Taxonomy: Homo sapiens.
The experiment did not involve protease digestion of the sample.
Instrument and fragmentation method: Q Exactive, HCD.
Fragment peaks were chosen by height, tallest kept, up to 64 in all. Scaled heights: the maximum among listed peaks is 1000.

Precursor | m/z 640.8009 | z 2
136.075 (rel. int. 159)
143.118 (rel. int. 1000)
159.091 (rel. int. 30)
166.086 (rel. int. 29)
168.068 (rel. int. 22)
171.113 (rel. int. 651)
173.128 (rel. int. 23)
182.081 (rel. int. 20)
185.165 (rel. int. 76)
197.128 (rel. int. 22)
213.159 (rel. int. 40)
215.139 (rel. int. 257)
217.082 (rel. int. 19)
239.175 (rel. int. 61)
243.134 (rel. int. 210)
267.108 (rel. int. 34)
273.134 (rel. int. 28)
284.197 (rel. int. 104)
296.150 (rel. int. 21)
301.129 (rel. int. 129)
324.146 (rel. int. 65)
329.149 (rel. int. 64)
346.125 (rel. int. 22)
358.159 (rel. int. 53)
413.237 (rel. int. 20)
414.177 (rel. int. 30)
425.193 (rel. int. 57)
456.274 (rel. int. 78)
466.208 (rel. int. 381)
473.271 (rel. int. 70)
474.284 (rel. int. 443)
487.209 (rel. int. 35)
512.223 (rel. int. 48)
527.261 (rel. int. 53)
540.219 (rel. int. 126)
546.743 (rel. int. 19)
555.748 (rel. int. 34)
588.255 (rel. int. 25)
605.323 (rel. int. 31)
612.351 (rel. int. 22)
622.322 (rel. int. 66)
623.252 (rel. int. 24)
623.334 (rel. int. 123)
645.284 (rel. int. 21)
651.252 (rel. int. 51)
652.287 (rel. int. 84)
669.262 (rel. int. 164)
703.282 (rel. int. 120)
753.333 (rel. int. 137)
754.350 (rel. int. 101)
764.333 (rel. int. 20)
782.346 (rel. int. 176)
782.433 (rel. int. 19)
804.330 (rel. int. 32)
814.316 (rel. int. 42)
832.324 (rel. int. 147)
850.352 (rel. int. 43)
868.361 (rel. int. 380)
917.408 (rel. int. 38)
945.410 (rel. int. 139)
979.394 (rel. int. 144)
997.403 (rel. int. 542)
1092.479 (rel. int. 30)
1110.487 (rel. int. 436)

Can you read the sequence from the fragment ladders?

Precursor record: m/z 640.8009 | charge 2+ | neutral mass 1279.587 Da.

y series, read from the C-terminus, beginning at water plus a proton (19.018):
y1 166.086: +147.068 = F
y2 329.149: +163.063 = Y
y3 466.208: +137.059 = H
y4 652.287: +186.079 = W
y5 753.333: +101.046 = T
y6 868.361: +115.028 = D
y7 997.403: +129.042 = E
y8 1110.487: +113.084 = L/I
Beyond the last y ion, up to the whole peptide (MH+): 170.11 = maybe A + V, or G + L/I; order not shown

Reading the b ions from the N-terminus, with a proton (1.007) as the start:
b2 171.113: +170.106 = maybe A + V, or G + L/I; order not shown
b3 284.197: +113.084 = L/I
b4 413.237: +129.040 = E

Reading, N- to C-terminus: [gap 170.106]LEDTWHYF (unresolved stretches are given as masses). I and L are not distinguished.

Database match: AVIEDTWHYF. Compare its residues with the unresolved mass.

Gap 170.106 -> AV (170.106)
Total: 1279.587 Da calculated, 1279.587 Da from the precursor.

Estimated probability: 99%
Peak annotations: 143.12 [a2], 171.11 [b2], 997.40 [y7], 1110.49 [y8], 466.21 [y3], 868.36 [y6], 215.14 [int(IE-CO)], 243.13 [int(IE)], 136.08 [imm(Y)], 979.39 [y7-H2O], 753.33 [y5], 301.13 [int(HY)], 540.22 [int(DTWH)], 284.20 [b3], 652.29 [y4], 185.17 [int(VI-CO)], 324.15 [int(WH)], 329.15 [y2], 425.19 [int(TWH)], 358.16 [int(IED)], 850.35 [y6-H2O], 213.16 [int(VI)], 487.21 [int(WHY)], 555.75 [y8^2], 1092.48 [y8-H2O], 159.09 [imm(W)], 166.09 [y1], 273.13 [int(HY-CO)], 588.26 [int(TWHY)], 346.13 [int(EDT)], 296.15 [int(WH-CO)], 413.24 [b4], 217.08 [int(DT)], 546.74 [y8-H2O^2]